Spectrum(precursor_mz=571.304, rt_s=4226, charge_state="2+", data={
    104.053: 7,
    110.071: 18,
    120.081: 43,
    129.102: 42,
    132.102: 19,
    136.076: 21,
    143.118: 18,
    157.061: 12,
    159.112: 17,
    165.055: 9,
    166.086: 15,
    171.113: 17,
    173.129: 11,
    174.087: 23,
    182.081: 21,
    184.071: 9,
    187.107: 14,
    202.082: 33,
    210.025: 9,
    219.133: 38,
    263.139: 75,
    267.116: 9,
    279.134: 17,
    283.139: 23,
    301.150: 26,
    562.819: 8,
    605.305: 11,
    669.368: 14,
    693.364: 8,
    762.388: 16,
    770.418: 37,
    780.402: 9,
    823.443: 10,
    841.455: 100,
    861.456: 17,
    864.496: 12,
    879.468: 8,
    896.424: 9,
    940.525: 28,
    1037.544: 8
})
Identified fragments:
- 182.081: y1
- 669.368: y5
- 770.418: y6
- 841.455: y7
- 940.525: y8
- 202.082: b2
- 301.150: b3
- 823.443: y7-H2O
- 184.071: b2-H2O
- 283.139: b3-H2O
- 174.087: a2
- 143.118: int(VA-CO)
- 159.112: int(SV-CO)
- 171.113: int(VA)
- 187.107: int(SV)
- 120.081: F immonium
- 136.076: Y immonium
Ranking:
1. NSVATARIFY, near certain, 99%
Mods: none | Explained intensity: 54% | Bonds covered: 5 of 9 | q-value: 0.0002 | Organism: Homo sapiens | Observed mass: 1140.593 Da | Residues the ladder does not order: N1-S2, A6-F9

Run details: Sampled organism(s): Homo sapiens. The sample: material: prefrontal cortex, sarkosyl-insoluble filament extract; clinical group: FTLD-TDP type C; extract: sarkosyl-insoluble, chymotrypsin digest; fraction: 4. Protein digestion was performed with chymotrypsin. Note that the data were acquired on Q Exactive Plus with HCD fragmentation.